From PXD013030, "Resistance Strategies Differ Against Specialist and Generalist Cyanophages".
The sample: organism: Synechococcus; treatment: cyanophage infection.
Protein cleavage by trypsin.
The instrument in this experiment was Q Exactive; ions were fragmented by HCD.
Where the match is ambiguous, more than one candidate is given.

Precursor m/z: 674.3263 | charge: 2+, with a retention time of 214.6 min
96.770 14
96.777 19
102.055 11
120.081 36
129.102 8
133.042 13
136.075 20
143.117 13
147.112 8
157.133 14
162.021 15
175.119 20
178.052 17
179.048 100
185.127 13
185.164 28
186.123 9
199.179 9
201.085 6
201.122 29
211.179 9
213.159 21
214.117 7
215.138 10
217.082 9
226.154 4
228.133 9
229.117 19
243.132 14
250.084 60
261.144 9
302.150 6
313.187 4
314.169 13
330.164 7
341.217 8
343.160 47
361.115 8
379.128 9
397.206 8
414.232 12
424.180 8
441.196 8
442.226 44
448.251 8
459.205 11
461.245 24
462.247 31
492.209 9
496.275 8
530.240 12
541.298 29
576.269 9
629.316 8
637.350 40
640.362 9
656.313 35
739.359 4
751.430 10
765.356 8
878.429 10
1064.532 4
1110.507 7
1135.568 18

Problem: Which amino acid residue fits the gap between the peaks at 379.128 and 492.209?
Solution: For a gap of 113.081, the match is leucine or isoleucine (L/I), with residue mass 113.084.

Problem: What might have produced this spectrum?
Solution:
  DLNVVVSELEAC[Carbamidomethyl] (confidence 99%)

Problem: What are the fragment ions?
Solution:
179.048,y1+
250.084,y2+
379.128,y3+
492.209,y4+
229.117,b2+
343.160,b3+
442.226,b4+
541.298,b5+
640.362,b6+
361.115,y3-H2O+
201.122,a2+
414.232,a4+
313.187,NVV internal
314.169,LEA internal
330.164,SEL internal
459.205,SELE internal
102.055,E immonium
133.042,C(cam) immonium

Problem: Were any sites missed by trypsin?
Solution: No missed sites.

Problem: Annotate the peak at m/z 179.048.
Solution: m/z 179.048: y1+, the last residue (C), charge 1+.

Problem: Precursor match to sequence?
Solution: The m/z should be 674.3267 in theory, so the error is -0.5 ppm.